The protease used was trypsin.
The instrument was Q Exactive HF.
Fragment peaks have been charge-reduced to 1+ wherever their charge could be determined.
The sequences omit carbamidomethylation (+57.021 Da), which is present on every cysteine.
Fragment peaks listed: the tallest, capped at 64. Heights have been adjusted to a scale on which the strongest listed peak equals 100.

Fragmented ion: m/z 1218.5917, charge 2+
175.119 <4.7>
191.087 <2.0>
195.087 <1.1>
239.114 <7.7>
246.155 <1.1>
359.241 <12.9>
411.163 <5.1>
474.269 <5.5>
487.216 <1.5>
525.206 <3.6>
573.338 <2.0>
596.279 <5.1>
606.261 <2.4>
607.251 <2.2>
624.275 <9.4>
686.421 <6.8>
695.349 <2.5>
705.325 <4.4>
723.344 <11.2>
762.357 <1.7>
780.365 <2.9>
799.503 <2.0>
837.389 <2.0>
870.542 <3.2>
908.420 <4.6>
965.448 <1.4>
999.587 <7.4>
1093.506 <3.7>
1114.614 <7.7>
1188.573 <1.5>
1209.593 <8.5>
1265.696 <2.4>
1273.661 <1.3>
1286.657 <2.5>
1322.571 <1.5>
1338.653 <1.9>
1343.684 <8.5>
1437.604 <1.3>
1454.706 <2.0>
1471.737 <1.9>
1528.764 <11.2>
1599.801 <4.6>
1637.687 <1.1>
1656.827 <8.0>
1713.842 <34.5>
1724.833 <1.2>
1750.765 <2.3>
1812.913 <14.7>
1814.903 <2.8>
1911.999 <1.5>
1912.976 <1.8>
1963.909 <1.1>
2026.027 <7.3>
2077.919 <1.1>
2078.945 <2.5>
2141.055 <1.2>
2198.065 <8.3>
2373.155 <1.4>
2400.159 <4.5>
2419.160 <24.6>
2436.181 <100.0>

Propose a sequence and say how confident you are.
HTGDNVVGGAGQGGDDEAILVDLAR - secure

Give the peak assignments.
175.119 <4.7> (y1)
191.087 <2.0> (none)
195.087 <1.1> (none)
239.114 <7.7> (b2)
246.155 <1.1> (y2)
359.241 <12.9> (y3)
411.163 <5.1> (b4)
474.269 <5.5> (y4)
487.216 <1.5> (none)
525.206 <3.6> (b5)
573.338 <2.0> (y5)
596.279 <5.1> (a6)
606.261 <2.4> (b6-H2O)
607.251 <2.2> (b6-NH3)
624.275 <9.4> (b6)
686.421 <6.8> (y6)
695.349 <2.5> (a7)
705.325 <4.4> (none)
723.344 <11.2> (b7)
762.357 <1.7> (b8-H2O)
780.365 <2.9> (b8)
799.503 <2.0> (y7)
837.389 <2.0> (b9)
870.542 <3.2> (y8)
908.420 <4.6> (b10)
965.448 <1.4> (b11)
999.587 <7.4> (y9)
1093.506 <3.7> (b12)
1114.614 <7.7> (y10)
1188.573 <1.5> (none)
1209.593 <8.5> (precursor-H2O(2+))
1265.696 <2.4> (none)
1273.661 <1.3> (none)
1286.657 <2.5> (y12)
1322.571 <1.5> (b15)
1338.653 <1.9> (none)
1343.684 <8.5> (y13)
1437.604 <1.3> (b16)
1454.706 <2.0> (y14-NH3)
1471.737 <1.9> (y14)
1528.764 <11.2> (y15)
1599.801 <4.6> (y16)
1637.687 <1.1> (b18)
1656.827 <8.0> (y17)
1713.842 <34.5> (y18)
1724.833 <1.2> (none)
1750.765 <2.3> (b19)
1812.913 <14.7> (y19)
1814.903 <2.8> (none)
1911.999 <1.5> (none)
1912.976 <1.8> (none)
1963.909 <1.1> (none)
2026.027 <7.3> (y21)
2077.919 <1.1> (none)
2078.945 <2.5> (none)
2141.055 <1.2> (y22)
2198.065 <8.3> (y23)
2373.155 <1.4> (none)
2400.159 <4.5> (none)
2419.160 <24.6> (none)
2436.181 <100.0> (precursor)